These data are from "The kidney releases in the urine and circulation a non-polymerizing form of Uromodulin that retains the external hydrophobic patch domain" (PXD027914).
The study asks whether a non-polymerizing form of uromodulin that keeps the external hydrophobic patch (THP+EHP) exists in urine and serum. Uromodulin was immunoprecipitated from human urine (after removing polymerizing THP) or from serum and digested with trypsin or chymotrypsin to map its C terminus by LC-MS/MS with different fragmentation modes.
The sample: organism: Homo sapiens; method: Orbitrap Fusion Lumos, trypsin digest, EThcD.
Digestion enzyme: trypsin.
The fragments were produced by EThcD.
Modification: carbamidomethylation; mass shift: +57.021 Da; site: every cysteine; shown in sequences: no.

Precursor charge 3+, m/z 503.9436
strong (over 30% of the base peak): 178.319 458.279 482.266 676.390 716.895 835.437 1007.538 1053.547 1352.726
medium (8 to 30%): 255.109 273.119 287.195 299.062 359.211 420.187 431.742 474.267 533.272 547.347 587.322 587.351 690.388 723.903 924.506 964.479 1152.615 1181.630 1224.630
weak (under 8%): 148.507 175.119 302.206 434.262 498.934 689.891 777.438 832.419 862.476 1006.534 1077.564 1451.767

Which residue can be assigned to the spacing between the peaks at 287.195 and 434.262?
A gap of 147.067 fits phenylalanine (F), residue mass 147.068.

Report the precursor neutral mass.
Taking the proton mass 1.00728 off the m/z and then multiplying by 3 gives 1508.809 Da.

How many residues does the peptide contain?
Its length is 12 residues.

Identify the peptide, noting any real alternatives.
MPIVEFTELFKR
Confidence in the match: high, 99%

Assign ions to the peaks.
c7 (835.437), z5 (676.390), z8 (1053.547), c4 (458.279), c11 (1352.726), c8 (964.479), z9 (1152.615), z4 (547.347), c3 (359.211), c10 (1224.630), z2 (287.195), z7 (924.506), c5 (587.322), y11²⁺ 13C (690.388), y1 (175.119), c9 (1077.564), y11²⁺ (689.891), z3 (434.262), z6 (777.438)

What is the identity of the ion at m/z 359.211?
m/z 359.211 represents c3, namely the first 3 residues (MPI), charge 1+.

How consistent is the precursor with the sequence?
The m/z should be 503.9427 in theory, so the error is +1.9 ppm.

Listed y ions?
y1 and y11.

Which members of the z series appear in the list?
z2, z3, z4, z5, z6, z7, z8 and z9.